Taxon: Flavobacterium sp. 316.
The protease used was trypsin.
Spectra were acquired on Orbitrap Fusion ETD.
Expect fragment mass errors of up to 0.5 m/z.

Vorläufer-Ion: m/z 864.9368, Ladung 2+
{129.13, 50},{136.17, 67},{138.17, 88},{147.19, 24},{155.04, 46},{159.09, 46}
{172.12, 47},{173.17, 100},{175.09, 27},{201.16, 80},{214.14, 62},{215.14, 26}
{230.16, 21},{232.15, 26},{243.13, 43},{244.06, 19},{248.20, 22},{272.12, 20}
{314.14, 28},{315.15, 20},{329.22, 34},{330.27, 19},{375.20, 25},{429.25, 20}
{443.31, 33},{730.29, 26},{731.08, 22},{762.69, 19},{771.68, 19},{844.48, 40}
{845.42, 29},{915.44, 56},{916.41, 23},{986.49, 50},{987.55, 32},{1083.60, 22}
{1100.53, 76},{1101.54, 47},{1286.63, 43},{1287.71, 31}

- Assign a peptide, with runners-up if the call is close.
  TVLEWNAANNSSLGPR [99%]

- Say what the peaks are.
  a2 173.17
b2 201.16
y11 1100.53
y9 915.44
y10 986.49
y11 M+1 1101.54
imm(W) 159.09
y12 1286.63
y8 844.48
y3 329.22
b4 443.31
y10 M+1 987.55
y12 M+1 1287.71
b3 314.14
y1 175.09
y7 730.29
y9 M+1 916.41
y11-17 1083.60
y2 272.12

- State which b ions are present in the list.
  b2, b3 and b4.

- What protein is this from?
  Glucosylceramidase (SAMN02927916_4611, A0ABY0M4C0, Flavobacterium anhuiense), residues 353 to 368 (other genes whose proteins hold it: 2).

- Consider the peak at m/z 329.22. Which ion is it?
  The peak at m/z 329.22 belongs to y3, i.e. the last 3 residues (GPR), charge 1+.

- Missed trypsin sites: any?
  Zero.